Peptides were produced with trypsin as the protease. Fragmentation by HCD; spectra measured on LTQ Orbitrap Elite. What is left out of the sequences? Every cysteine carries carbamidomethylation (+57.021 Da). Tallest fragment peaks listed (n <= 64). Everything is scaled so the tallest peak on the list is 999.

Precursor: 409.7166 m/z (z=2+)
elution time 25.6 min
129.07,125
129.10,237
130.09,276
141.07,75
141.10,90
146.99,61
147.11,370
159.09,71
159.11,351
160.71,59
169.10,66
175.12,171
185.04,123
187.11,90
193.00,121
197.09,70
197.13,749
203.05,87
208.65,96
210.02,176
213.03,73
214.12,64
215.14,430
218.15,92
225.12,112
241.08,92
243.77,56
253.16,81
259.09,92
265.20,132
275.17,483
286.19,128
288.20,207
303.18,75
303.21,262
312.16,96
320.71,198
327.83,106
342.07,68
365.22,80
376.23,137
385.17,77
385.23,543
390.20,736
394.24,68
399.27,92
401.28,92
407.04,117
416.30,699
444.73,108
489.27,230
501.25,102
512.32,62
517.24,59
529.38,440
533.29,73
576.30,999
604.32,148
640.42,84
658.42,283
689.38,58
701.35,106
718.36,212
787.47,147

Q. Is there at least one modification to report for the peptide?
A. No, nothing to report.

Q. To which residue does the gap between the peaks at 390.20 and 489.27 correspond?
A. The spacing comes out at 99.07. That corresponds to valine (V), residue mass 99.07.

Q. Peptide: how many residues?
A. 8 residues long.

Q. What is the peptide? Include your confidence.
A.
1. ELSVDGAK - secure

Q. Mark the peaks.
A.
129.10  y1-H2O
130.09  y1-NH3
147.11  y1
215.14  a2
218.15  y2
225.12  b2-H2O
275.17  y3
312.16  b3-H2O
390.20  y4
489.27  y5
576.30  y6
689.38  y7

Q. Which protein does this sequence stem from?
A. Complement C4-A (C4A, P0C0L4), residues 572 to 579; the same sequence is also encoded elsewhere (other genes: 1).

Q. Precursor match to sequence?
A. The calculated m/z comes out at 409.7164, for an error of +0.6 ppm.